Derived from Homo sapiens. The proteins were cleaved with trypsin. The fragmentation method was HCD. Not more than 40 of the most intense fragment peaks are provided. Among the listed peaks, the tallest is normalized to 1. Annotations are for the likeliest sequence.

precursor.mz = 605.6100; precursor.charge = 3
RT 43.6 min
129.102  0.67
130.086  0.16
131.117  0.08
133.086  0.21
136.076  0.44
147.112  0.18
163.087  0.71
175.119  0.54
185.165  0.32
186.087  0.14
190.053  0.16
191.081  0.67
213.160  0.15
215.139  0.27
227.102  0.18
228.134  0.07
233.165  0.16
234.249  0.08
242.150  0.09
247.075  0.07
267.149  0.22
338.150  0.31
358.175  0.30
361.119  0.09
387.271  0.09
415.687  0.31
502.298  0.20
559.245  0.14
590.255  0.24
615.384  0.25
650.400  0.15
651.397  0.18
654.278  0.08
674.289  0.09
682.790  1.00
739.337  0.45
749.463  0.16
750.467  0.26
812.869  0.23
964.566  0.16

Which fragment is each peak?
m/z 175.12: y1
m/z 559.25: y4
m/z 358.18: y5^2
m/z 415.69: y6^2
m/z 590.26: y9^2
m/z 654.28: y10^2
m/z 682.79: y11^2
m/z 739.34: y12^2
m/z 812.87: y13^2
m/z 191.08: b1
m/z 338.15: b2
m/z 163.09: a1
m/z 186.09: internal GQ

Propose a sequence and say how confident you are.
1) [Carbamyl]-FFIGQFSDDRHC[Carbamidomethyl]SR (0.90)